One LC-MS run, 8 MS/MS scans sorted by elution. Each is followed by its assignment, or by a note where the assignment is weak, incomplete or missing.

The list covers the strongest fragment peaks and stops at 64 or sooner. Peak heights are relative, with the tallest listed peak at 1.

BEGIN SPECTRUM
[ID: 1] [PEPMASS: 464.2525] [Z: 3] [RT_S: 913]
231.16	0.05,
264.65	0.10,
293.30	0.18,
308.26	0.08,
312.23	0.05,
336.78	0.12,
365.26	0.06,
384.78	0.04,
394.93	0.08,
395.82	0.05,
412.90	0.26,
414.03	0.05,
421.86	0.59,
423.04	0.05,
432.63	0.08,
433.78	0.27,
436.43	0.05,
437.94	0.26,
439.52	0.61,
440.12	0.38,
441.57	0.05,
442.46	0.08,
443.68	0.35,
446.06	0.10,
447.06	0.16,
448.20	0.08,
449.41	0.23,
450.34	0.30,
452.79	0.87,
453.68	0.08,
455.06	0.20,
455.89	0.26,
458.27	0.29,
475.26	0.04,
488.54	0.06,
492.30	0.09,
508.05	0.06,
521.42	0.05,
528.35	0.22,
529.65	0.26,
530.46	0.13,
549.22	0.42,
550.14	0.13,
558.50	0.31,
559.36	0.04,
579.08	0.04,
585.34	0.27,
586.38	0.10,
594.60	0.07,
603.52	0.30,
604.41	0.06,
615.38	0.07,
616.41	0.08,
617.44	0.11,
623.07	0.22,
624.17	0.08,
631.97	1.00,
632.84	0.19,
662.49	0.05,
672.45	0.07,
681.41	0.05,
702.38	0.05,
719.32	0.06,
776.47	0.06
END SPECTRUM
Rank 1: KFTDLNSPQK(cam)R - possible, 40%; else KFTD(cam)LNSPQKR - unlikely, 20%; else K(cam)FTDLNSPQKR - unlikely, 10%
Interpreted peaks (top candidate): y4 at 585.34, y4^2+ at 293.30, y5 at 672.45, y5^2+ at 336.78, y7^2+ at 450.34, y9^2+ at 558.50, y10^2+ at 631.97, y10^3+ at 421.86, b4 at 492.30, b6 at 719.32, b4-NH3 at 475.26, parent-H2O^3+ at 458.27, y4 M+1 at 586.38

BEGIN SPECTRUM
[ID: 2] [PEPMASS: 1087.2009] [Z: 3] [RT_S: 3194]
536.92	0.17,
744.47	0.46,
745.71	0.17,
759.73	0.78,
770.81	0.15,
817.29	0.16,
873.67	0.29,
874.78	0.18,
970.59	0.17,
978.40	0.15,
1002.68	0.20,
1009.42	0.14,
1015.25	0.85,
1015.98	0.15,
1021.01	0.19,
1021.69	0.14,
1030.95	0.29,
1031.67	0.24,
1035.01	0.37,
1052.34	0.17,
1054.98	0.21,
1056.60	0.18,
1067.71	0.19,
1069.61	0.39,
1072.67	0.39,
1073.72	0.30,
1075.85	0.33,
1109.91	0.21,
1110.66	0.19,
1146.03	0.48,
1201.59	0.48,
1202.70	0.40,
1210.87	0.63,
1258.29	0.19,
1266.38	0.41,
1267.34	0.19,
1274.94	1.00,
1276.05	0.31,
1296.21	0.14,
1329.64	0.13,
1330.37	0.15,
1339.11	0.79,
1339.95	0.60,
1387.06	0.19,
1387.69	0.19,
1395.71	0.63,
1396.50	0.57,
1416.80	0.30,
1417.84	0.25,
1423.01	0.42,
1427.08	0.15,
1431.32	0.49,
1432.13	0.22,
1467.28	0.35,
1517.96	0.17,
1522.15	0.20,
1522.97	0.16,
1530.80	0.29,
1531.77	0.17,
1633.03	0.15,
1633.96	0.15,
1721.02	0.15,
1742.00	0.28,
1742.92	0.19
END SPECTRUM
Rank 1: AQQAAIKEEASANN(deam)LSDTSQEAQEIQEAKR - unlikely, 25%; else AQQAAIKEEASAN(deam)NLSDTSQEAQEIQEAKR - unlikely, 25%; else AQQAAIKEEASANNLSDTSQEAQ(deam)EIQEAKR - unlikely, 15%; else AQQAAIKEEASANNLSDTSQ(deam)EAQEIQEAKR - unlikely, 10%
Interpreted peaks (top candidate): y6 at 744.47, y7 at 873.67, y9 at 1072.67, y9^2+ at 536.92, y10 at 1201.59, y11 at 1329.64, y12 at 1416.80, y13 at 1517.96, y13^2+ at 759.73, y18^2+ at 1031.67, y21^2+ at 1146.03, y22^2+ at 1210.87, y23^2+ at 1274.94, y24^2+ at 1339.11, y25^2+ at 1395.71, y26^2+ at 1431.32, y27^3+ at 978.40, y28^2+ at 1530.80, b15^2+ at 770.81, y24-H2O^2+ at 1330.37, b20-H2O^2+ or y28^3+ at 1021.01, y20^2+ or b11-NH3 at 1110.66, y7 M+1 at 874.78, y9 M+1 at 1073.72, y10 M+1 at 1202.70, y12 M+1 at 1417.84

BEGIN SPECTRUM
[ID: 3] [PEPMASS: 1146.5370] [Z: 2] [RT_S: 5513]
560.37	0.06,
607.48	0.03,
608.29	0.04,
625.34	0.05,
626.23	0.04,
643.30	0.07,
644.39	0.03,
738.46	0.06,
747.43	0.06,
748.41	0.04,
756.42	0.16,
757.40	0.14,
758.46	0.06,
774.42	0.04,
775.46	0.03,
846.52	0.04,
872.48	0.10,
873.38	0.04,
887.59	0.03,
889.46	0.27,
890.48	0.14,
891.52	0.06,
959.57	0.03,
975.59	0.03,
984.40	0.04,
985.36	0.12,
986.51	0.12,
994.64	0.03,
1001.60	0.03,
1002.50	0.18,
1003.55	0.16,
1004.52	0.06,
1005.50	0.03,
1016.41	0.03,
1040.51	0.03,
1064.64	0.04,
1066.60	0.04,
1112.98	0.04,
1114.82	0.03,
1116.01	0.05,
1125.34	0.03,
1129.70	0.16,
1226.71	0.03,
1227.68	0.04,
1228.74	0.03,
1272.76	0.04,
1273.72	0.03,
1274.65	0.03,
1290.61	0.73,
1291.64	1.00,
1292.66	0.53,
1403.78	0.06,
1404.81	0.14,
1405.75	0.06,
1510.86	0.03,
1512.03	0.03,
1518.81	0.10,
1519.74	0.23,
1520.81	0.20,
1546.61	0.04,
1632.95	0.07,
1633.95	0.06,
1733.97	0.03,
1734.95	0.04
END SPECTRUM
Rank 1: (cam)-ATDNTTIDIPEAM(ox)VNTELDR - unlikely, 30%
Interpreted peaks: y6 at 747.43, y7 at 846.52, y9 at 1064.64, y11 at 1290.61, y12 at 1403.78, y13 at 1518.81, b5 at 560.37, b7 at 774.42, b8 at 889.46, b9 at 1002.50, y8-H2O at 975.59, b6-H2O at 643.30, b7-H2O at 756.42, b8-NH3 at 872.48, b8-NH3 M+1 at 873.38, b8 M+1 at 890.48

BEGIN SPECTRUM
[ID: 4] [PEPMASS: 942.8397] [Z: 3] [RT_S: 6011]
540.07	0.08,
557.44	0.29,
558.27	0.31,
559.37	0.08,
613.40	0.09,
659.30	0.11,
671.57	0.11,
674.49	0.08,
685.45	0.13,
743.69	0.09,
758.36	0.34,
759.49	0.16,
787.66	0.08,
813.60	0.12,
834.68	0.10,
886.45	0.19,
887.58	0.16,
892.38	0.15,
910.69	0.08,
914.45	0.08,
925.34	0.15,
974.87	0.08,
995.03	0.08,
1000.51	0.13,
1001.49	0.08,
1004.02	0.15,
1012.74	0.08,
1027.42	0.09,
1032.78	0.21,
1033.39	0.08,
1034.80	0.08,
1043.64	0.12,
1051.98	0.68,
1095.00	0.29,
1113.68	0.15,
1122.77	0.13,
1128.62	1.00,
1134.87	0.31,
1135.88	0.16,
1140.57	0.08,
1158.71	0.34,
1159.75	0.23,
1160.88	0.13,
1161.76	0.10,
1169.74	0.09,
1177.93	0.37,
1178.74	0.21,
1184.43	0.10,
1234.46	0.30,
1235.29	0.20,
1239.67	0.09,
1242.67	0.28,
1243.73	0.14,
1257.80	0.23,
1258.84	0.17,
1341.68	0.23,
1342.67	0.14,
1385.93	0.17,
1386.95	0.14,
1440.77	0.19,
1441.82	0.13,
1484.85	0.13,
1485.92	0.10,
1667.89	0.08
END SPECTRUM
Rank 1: M(ox)GGN(-nh3)TVTVQNLEVVQVDTENKVILVK - possible, 50%; else M(ox)GGNTVTVQN(-nh3)LEVVQVDTENKVILVK - unlikely, 10%; else M(ox)GGNTVTVQ(-nh3)NLEVVQVDTENKVILVK - unlikely, 5%
Interpreted peaks (top candidate): y7 at 813.60, y9 at 1043.64, y10 at 1158.71, y11 at 1257.80, y12 at 1385.93, y13 at 1484.85, y18^2+ at 1034.80, y20^2+ at 1134.87, y21^2+ at 1184.43, b21^2+ at 1128.62, b22^2+ at 1177.93, y10 M+1 at 1159.75, y11 M+1 at 1258.84, y12 M+1 at 1386.95, y13 M+1 at 1485.92

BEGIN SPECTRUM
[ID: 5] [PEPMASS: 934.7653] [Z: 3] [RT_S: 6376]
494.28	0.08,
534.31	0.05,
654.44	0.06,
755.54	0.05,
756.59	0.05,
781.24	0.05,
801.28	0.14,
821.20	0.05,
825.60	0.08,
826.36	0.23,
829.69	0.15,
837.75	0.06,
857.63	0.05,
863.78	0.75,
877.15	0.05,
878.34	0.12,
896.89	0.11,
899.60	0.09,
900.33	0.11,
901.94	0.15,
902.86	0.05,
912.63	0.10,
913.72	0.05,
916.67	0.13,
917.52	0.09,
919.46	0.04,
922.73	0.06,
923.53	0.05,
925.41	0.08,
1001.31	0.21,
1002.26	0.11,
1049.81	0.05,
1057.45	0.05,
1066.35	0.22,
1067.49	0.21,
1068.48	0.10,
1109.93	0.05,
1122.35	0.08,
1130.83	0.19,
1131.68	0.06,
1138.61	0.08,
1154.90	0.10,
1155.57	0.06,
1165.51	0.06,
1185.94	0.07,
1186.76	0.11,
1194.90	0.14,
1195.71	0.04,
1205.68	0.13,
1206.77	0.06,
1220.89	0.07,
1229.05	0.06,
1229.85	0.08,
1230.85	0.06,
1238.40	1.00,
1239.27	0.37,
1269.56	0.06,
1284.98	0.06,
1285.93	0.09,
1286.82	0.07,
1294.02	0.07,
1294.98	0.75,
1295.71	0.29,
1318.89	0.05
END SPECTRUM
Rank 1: NVISQEEAEKYLQ(deam)MAHEFC(cam)PYSK - probable, 90%
Molecular formula: C123H184N30O41S2; Protein's organism: Staphylococcus aureus
Interpreted peaks: y4 at 494.28, y6 at 801.28, y8^2+ at 534.31, y9 at 1138.61, y10 at 1269.56, y12^2+ at 756.59, y14^2+ at 901.94, y18^2+ at 1130.83, y20^2+ at 1238.40, y20^3+ at 826.36, y21^2+ at 1294.98, y21^3+ at 863.78, y22^3+ at 896.89, b19^2+ at 1154.90, b21^2+ at 1284.98

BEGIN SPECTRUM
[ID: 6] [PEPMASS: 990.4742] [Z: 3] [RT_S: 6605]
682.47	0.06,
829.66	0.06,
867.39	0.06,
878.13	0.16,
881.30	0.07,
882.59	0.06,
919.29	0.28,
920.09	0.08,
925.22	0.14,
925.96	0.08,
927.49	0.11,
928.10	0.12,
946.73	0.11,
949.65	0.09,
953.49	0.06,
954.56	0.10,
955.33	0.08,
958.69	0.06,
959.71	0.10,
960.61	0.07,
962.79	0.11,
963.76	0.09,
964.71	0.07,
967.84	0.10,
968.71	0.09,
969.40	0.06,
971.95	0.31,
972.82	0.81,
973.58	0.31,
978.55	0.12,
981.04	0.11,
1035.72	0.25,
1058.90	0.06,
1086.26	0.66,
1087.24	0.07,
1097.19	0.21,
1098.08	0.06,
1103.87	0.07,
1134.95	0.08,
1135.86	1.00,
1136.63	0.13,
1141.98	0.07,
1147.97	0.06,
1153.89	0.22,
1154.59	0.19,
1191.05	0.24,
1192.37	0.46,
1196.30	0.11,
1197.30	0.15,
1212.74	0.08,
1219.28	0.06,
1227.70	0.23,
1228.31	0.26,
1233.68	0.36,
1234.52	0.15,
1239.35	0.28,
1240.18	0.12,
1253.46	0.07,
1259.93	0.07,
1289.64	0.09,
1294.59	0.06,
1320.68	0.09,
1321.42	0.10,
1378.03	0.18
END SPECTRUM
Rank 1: ITN(deam)GEAIVTTDVGQHQM(ox)WAAQFYPFK - likely, 75%; else ITNGEAIVTTDVGQHQ(deam)M(ox)WAAQFYPFK - unlikely, 10%; else ITNGEAIVTTDVGQ(deam)HQM(ox)WAAQFYPFK - unlikely, 5%
Protein's organism: Staphylococcus aureus
Interpreted peaks (top candidate): y14^2+ at 878.13, y15^2+ at 927.49, y18^2+ at 1086.26, y19^2+ at 1135.86, y20^2+ at 1192.37, y21^2+ at 1227.70, y23^2+ at 1320.68, y24^2+ at 1378.03, b21^2+ at 1134.95, y8-H2O at 953.49, y8-NH3 at 954.56, b7-H2O at 682.47, y17^2+ or b19^2+ at 1035.72

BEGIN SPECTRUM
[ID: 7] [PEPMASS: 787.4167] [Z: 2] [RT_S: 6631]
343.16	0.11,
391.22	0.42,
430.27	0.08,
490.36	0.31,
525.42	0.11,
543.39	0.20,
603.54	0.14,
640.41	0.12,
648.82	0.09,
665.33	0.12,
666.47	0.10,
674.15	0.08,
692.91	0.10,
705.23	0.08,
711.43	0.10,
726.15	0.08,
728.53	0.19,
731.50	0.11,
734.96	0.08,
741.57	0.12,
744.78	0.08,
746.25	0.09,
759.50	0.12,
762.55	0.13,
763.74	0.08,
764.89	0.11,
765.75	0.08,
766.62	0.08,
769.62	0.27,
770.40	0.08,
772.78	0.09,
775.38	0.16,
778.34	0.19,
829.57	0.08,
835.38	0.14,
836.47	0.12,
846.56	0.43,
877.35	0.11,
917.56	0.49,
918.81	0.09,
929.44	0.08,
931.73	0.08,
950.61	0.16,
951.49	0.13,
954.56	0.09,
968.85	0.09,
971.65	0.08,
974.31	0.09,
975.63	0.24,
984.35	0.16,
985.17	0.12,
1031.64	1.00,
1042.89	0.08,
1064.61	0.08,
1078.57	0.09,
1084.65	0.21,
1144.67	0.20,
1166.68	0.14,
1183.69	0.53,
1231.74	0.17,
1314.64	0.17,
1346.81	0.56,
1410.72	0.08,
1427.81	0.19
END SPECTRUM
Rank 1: (cam)-GLDSLNADQLVMLK - likely, 65%
Interpreted peaks: y3 at 391.22, y4 at 490.36, y5 at 603.54, y6 at 731.50, y7 at 846.56, y8 at 917.56, y9 at 1031.64, y10 at 1144.67, y11 at 1231.74, y12 at 1346.81, y12^2+ at 674.15, b3 at 343.16, b4 at 430.27, b5 at 543.39, b7 at 728.53, b9 at 971.65, b10 at 1084.65, b11 at 1183.69, b12 at 1314.64, b13 at 1427.81, y7-NH3 at 829.57, b5-H2O at 525.42, b6-NH3 at 640.41, b7-NH3 at 711.43, b9-NH3 at 954.56, b11-NH3 at 1166.68, b13-NH3 at 1410.72

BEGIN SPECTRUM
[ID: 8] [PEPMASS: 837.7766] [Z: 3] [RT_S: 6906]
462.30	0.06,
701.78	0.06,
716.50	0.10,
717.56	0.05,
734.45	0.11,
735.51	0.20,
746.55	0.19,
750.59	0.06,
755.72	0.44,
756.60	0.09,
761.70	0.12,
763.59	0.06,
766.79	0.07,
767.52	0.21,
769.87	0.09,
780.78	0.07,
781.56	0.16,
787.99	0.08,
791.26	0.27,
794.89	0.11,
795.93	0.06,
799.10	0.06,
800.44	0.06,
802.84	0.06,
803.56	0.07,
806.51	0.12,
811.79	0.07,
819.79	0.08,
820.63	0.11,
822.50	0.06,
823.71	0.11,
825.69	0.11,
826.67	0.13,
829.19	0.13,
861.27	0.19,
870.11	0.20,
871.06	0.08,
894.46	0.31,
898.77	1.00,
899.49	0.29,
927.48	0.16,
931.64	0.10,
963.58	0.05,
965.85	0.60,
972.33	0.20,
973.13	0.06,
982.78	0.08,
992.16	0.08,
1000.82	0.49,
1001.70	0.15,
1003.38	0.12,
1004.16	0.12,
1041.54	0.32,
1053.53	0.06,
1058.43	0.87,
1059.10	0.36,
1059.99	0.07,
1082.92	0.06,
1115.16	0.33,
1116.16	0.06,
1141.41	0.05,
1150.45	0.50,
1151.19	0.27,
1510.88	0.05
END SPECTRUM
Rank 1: VIAIDGFGASAPGDLVVEK(cam)YGFTK - unlikely, 25%; else VIAIDGFGASAPGD(cam)LVVEKYGFTK - unlikely, 5%
Interpreted peaks (top candidate): y6 at 800.44, y13^2+ at 755.72, y14^2+ at 791.26, y16^2+ at 870.11, y17^2+ at 898.77, y18^2+ at 972.33, y19^2+ at 1000.82, y20^2+ at 1058.43, y22^2+ at 1150.45, b7 at 716.50, b10 at 931.64, b21^2+ at 1059.10, y13-H2O^2+ at 746.55, b7 M+1 at 717.56

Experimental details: This one is from Staphylococcus aureus subsp. aureus str. Newman. Experimental condition: strain: Newman; material: cells; medium: chemically defined medium without methionine; treatment: methionine addition after methionine deprivation; dose: 10 mM methionine; time: 60 min after methionine addition; method: Orbitrap Elite, label-free. The protein sample was treated with trypsin for digestion. Fragmentation: CID. Low-resolution MS/MS; allow 0.5 m/z on fragment masses.